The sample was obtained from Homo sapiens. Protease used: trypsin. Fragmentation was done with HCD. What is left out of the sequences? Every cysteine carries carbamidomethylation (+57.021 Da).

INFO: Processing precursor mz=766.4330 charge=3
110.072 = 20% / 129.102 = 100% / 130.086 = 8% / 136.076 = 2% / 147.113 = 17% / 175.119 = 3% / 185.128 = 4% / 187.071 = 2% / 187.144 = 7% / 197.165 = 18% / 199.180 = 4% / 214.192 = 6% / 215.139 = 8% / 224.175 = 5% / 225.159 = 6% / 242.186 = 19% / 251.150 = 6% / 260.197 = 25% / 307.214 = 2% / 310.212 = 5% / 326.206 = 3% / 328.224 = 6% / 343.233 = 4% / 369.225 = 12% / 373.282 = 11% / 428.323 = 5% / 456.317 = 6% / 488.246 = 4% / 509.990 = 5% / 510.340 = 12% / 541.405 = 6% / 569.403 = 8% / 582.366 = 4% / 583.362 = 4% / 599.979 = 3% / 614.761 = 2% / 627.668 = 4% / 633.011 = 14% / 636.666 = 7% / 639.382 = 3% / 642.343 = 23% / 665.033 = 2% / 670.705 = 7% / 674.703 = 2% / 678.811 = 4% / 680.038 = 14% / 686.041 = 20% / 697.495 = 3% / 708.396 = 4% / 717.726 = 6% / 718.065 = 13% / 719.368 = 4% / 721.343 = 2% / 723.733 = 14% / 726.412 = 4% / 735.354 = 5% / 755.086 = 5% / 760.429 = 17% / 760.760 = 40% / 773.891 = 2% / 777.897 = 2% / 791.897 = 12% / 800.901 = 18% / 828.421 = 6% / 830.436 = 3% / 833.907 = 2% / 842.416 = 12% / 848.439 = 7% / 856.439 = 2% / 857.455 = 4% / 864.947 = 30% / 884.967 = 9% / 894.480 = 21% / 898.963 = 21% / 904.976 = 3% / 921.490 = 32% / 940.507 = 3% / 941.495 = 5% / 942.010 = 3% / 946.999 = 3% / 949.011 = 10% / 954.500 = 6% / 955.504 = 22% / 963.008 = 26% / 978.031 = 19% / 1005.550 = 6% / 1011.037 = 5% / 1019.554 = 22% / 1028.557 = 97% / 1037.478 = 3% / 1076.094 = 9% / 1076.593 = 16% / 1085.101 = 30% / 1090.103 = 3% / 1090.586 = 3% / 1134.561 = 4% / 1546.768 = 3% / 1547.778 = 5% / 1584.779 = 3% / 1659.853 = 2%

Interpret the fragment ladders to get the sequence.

With m/z 766.4330 and charge 3+, the precursor has a neutral mass of 2296.277 Da.

The y ladder begins at 19.018 (water plus a proton) and is read from the C-terminus:
y1 147.113: +128.095 = K
y2 260.197: +113.084 = L/I
y3 373.282: +113.085 = L/I
y4 510.340: +137.058 = H
y5 639.382: +129.042 = E
y6 726.412: +87.030 = S
y7 857.455: +131.043 = M
y9 1134.561: +277.106 = a gap, perhaps N + Y
From the end of the y ladder to the whole peptide (MH+): 1162.72 = a gap that this step does not resolve

Take a proton (1.007) as the start and read the b series from the N-terminus:
b2 242.186: +241.179 = a gap, perhaps K + L/I
b3 343.233: +101.047 = T
b4 456.317: +113.084 = L/I
b5 569.403: +113.086 = L/I
b6 697.495: +128.092 = K

Joining the ladders at b 697.495 and y 1134.561: 466.24 = a gap that this step does not resolve

Combined: {241.179}TLLK{466.24}{277.106}MSEHLLK. These steps give only the mass of each gap. Read L as L or I.

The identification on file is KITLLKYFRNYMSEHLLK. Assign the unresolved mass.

KI accounts for the 241.179 gap (calc. 241.179).
YFR accounts for the 466.24 gap (calc. 466.233).
NY accounts for the 277.106 gap (calc. 277.106).
The peptide's calculated mass is 2296.277 Da.

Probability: 99%
Fragment ions: 110.072 = immonium H, 129.102 = y1-H2O, 130.086 = y1-NH3, 136.076 = immonium Y, 147.113 = y1, 187.144 = y3++, 214.192 = a2, 215.139 = internal-IT, 224.175 = b2-H2O, 225.159 = b2-NH3, 242.186 = b2, 251.150 = internal-HL, 260.197 = y2, 310.212 = internal-ITL-H2O, 326.206 = b3-NH3, 328.224 = internal-ITL, 343.233 = b3, 373.282 = y3, 428.323 = a4, 456.317 = b4, 510.340 = y4, 541.405 = a5, 569.403 = b5, 582.366 = b9++, 639.382 = y5, 686.041 = y16+++, 697.495 = b6, 719.368 = y11++, 723.733 = y17+++, 726.412 = y6, 760.429 = precursor-H2O+++, 760.760 = precursor-NH3+++, 791.897 = y12-H2O++, 800.901 = y12++, 856.439 = y13-NH3++, 857.455 = y7, 864.947 = y13++, 894.480 = b14++, 921.490 = y14++, 954.500 = b15-NH3++, 963.008 = b15++, 978.031 = y15++, 1011.037 = b16-NH3++, 1019.554 = b16++, 1028.557 = y16++, 1076.094 = b17++, 1076.593 = y17-NH3++, 1085.101 = y17++, 1134.561 = y9